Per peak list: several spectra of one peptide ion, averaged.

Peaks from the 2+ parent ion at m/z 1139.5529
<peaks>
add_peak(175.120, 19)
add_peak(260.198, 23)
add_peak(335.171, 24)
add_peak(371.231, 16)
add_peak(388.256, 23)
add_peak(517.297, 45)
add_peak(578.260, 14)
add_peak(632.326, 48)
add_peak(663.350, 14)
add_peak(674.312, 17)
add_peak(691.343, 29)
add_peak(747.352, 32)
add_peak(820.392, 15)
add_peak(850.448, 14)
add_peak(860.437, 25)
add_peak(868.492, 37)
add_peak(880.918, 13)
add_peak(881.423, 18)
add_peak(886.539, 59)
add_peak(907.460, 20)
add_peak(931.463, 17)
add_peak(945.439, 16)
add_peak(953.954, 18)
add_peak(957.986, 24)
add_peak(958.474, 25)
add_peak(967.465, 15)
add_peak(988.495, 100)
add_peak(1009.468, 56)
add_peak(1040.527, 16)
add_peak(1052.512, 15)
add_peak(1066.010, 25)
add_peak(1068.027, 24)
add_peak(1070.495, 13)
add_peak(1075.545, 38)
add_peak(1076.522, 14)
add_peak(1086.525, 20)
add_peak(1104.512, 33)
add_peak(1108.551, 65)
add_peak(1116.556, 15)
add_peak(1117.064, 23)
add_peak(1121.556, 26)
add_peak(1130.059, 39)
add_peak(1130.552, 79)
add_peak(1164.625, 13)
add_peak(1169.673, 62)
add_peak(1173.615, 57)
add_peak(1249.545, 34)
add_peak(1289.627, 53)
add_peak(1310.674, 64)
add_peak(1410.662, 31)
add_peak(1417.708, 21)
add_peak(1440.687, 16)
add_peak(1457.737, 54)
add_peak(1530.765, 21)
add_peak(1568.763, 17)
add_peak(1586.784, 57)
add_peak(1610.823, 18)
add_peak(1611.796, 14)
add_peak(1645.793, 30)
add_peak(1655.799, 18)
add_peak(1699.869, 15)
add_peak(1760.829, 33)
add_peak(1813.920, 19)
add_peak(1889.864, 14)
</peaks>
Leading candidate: AAGYTNIEFHK[+58.0055]GALDDEQLK [0.99]
Elemental formula: C100H152N26O35
Calculated mass: 2277.0913 Da
Explained intensity: 32%
Taxon: Escherichia coli
Peaks accounted for: 260.198 y2+; 371.231 y3-NH3+; 388.256 y3+; 517.297 y4+; 578.260 b6+; 632.326 y5+; 663.350 a7+; 674.312 b12++; 691.343 b7+; 747.352 y6+; 820.392 b8+; 860.437 y7+; 881.423 b16++; 931.463 y8+; 958.474 y16++; 967.465 b9+; 988.495 y9+; 1076.522 a10+; 1104.512 b10+; 1130.552 precursor-H2O++

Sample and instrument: The sample comes from Escherichia coli. Ion dissociation was performed by HCD.